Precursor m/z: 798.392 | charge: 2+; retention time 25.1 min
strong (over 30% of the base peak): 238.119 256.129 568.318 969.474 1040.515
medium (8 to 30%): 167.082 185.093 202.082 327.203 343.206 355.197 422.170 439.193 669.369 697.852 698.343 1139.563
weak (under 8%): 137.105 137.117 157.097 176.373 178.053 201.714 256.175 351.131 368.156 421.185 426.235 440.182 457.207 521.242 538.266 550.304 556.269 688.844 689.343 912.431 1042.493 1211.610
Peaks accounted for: y1-H2O at 137.117, internal-PS-CO at 157.097, internal-PS-H2O at 167.082, internal-PS at 185.093, b2 at 202.082, internal-PSA-H2O at 238.119, internal-PSA at 256.129, y2 at 256.175, y3 at 343.206, internal-PSAV at 355.197, b4-H2O at 368.156, internal-PSAVA at 426.235, b5-H2O at 439.193, b5-NH3 at 440.182, b5 at 457.207, b6-H2O at 538.266, y6-H2O at 550.304, b6 at 556.269, y6 at 568.318, y7 at 669.369, y15-H2O 2+ at 688.844, y15-NH3 2+ at 689.343, y15 2+ at 697.852, y10 at 969.474, y11 at 1040.515, y12 at 1139.563
Top hit: SNPSAVAGNETPGASTK(+8.01) [99%]
PTMs: a heavy SILAC label on K17; Elemental formula: C58[13C]6H106N18[15N]2O27; Explained intensity: 84%; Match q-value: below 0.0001; Measured neutral mass: 1594.769 Da

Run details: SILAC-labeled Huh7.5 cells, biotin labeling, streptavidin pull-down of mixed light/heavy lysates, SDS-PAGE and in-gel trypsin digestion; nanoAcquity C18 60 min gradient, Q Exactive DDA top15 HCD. The sample: organism: Homo sapiens; hepatitis C virus; strain: Huh7.5; material: cell lysate streptavidin pull-down; extract: biotinylated proteins, streptavidin enrichment, in-gel trypsin digest. Digest: trypsin. Data were collected with HCD fragmentation on Q Exactive.